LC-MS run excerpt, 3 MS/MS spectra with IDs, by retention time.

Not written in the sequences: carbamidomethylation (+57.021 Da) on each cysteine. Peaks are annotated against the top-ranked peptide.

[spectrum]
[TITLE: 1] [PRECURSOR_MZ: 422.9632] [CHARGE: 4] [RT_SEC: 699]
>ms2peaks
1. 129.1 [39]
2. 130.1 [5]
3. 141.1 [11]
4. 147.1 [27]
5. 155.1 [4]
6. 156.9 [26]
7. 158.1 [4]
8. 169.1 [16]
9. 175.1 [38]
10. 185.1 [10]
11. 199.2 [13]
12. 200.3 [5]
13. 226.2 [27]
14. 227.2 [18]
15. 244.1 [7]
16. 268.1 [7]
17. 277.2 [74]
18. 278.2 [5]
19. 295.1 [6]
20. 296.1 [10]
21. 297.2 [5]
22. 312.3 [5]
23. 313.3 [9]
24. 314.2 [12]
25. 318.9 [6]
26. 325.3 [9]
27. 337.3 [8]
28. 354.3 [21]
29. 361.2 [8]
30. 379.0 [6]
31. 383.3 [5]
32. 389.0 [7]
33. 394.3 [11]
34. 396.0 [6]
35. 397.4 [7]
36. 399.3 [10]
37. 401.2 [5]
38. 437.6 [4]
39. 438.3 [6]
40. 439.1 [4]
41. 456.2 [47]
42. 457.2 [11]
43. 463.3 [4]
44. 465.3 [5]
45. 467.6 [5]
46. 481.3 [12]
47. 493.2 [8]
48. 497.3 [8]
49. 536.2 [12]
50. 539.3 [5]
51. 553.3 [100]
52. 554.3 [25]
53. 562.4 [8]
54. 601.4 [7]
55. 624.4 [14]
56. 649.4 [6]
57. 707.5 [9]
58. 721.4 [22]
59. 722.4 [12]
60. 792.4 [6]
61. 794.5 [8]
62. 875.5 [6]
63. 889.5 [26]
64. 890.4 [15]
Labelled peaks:
| m/z | ion |
|---|---|
| 312.3 | y2 |
| 399.3 | y3 |
| 456.2 | y4 |
| 553.3 | y5 |
| 277.2 | y5++ |
| 624.4 | y6 |
| 721.4 | y7 |
| 361.2 | y7++ |
| 889.5 | y9 |
| 601.4 | y12++ |
| 295.1 | y2-NH3 |
| 536.2 | y5-NH3 |
| 244.1 | b3-H2O |
| 147.1 | a2 |
| 175.1 | y1 or b2 |
| 457.2 | y4 M+1 |
| 554.3 | y5 M+1 |
| 722.4 | y7 M+1 |
| 890.4 | y9 M+1 |
Possible identities:
1. SSSPESPKPAPAPGSHR (firm)
Molecular formula: C71H113N23O25
Explained intensity: 53%
Bonds covered: 8 of 16
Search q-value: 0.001
Order taken from the database: S1-E5, S6-K8, P9-A10, H16-R17

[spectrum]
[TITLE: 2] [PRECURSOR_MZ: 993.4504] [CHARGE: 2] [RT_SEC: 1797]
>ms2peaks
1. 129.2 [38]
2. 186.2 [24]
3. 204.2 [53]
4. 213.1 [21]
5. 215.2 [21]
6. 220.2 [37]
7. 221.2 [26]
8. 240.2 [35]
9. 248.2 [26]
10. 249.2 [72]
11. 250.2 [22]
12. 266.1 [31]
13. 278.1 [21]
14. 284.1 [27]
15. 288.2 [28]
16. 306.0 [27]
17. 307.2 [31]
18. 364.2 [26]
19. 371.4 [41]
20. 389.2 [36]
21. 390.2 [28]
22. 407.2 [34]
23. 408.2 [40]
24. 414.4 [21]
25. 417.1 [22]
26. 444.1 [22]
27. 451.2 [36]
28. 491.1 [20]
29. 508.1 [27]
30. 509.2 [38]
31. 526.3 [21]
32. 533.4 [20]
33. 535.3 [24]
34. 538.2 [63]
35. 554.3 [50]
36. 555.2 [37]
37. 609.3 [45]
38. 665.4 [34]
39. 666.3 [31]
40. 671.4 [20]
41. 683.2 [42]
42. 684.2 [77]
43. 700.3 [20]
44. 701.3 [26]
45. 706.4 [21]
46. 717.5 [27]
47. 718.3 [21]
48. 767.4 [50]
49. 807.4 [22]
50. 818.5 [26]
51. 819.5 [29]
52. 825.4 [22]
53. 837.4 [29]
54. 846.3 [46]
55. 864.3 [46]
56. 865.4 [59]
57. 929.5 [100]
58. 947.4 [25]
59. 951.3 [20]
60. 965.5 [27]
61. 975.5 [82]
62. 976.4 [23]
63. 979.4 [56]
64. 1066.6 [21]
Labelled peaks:
| m/z | ion |
|---|---|
| 204.2 | y2 |
| 364.2 | y3 |
| 451.2 | y4 |
| 538.2 | y5 |
| 609.3 | y6 |
| 767.4 | y8 |
| 979.4 | y10 |
| 1066.6 | y11 |
| 371.4 | b3 |
| 671.4 | b7 |
| 818.5 | b8 |
| 129.2 | y1-H2O |
| 186.2 | y2-H2O |
| 706.4 | y14-H2O++ |
| 240.2 | b2-H2O |
| 414.4 | a4 |
Possible identities:
1. KELAGGDFTSPDASASSCGK selected as M+1 (firm)
Molecular formula: C81H129N23O33S
Explained intensity: 26%
Bonds covered: 11 of 19
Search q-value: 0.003
Order taken from the database: K1-L3, A4-D7, P11-D12, A13-S14, G19-K20

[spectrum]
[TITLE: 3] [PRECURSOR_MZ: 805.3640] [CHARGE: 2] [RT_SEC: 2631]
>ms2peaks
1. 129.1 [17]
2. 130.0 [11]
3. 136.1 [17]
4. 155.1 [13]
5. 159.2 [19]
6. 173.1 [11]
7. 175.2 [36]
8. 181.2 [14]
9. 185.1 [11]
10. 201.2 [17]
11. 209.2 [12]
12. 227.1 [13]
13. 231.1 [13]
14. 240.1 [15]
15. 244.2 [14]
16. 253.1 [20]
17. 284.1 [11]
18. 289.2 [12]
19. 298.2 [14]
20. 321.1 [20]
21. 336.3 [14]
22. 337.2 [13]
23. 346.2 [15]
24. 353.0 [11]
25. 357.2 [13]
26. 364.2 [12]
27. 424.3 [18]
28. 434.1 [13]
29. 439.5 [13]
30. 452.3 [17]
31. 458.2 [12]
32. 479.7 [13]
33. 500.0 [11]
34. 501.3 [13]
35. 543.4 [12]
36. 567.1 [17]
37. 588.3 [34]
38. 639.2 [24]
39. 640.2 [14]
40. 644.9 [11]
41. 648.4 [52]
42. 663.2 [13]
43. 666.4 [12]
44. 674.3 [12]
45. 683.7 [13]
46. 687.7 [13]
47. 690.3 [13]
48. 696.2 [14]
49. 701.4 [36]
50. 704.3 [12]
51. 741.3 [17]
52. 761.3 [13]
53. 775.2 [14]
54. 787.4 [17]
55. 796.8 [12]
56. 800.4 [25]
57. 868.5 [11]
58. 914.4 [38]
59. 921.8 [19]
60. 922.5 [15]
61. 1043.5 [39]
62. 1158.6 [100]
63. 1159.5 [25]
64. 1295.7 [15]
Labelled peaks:
| m/z | ion |
|---|---|
| 175.2 | y1 |
| 501.3 | y3 |
| 588.3 | y4 |
| 701.4 | y5 |
| 800.4 | y6 |
| 914.4 | y7 |
| 1043.5 | y8 |
| 1158.6 | y9 |
| 1295.7 | y10 |
| 648.4 | y10++ |
| 129.1 | b2 |
| 244.2 | b3 |
| 452.3 | b5 |
| 567.1 | b6 |
| 696.2 | b7 |
| 321.1 | y2-NH3 |
| 227.1 | b3-NH3 |
| 298.2 | b4-NH3 |
| 434.1 | b5-H2O |
| 424.3 | a5 |
| 136.1 | imm(Y) |
| 1159.5 | y9 M+1 |
Possible identities:
1. AGN(+0.98)AHDENVLSYYR (good)
Molecular formula: C69H100N20O25
Explained intensity: 51%
Bonds covered: 11 of 13
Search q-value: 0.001
Order taken from the database: A1-G2

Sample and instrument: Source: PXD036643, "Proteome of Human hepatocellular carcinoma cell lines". The analysed material came from Homo sapiens. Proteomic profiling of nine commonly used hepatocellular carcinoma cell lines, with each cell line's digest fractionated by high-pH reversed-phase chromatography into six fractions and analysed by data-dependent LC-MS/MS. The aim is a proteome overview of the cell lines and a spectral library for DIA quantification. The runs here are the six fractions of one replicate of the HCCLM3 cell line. Conditions of this sample: run type: fraction series; strain: HCCLM3; material: cultured cells; health: hepatocellular carcinoma; medium: DMEM with 10% fetal bovine serum; extract: whole-cell lysate tryptic peptides, high-pH reversed-phase fractionated; fraction: 2. Protein cleavage by trypsin. Spectra were recorded on Q Exactive HF using HCD fragmentation. Low-resolution MS/MS; allow 0.5 m/z on fragment masses.